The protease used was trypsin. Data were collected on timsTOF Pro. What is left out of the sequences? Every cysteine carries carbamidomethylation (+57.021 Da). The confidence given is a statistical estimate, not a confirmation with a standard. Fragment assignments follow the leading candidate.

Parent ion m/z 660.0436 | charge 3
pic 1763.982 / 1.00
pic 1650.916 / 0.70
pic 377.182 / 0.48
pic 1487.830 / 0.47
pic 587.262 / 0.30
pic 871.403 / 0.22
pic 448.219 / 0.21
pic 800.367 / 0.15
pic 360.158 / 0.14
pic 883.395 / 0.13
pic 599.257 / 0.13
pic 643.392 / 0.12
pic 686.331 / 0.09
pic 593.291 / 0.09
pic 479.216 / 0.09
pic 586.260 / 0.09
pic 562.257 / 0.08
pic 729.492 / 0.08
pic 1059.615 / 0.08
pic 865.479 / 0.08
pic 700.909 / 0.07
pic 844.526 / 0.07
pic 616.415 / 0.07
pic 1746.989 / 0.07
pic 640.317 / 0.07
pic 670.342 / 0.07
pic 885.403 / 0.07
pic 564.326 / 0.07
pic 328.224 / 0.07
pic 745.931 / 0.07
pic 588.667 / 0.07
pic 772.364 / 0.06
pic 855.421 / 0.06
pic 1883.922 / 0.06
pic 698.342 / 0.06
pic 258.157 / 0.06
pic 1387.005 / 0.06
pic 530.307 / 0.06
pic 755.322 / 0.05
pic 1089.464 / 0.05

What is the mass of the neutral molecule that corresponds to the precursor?
That works out to 1977.109 Da: (m/z − 1.00728) × 3.

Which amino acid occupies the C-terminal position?
Arginine, symbol R.

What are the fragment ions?
ion	m/z
y5	616.415
y6	729.492
y7	844.526
y9	1059.615
y9++	530.307
y11++	643.392
y12++	700.909
y13	1487.830
y14	1650.916
y15	1763.982
y15+++	588.667
b3	328.224
y15-NH3	1746.989
int. IYSD	479.216

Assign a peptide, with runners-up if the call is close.
  TLIYSDLINTDILSIKR (99%)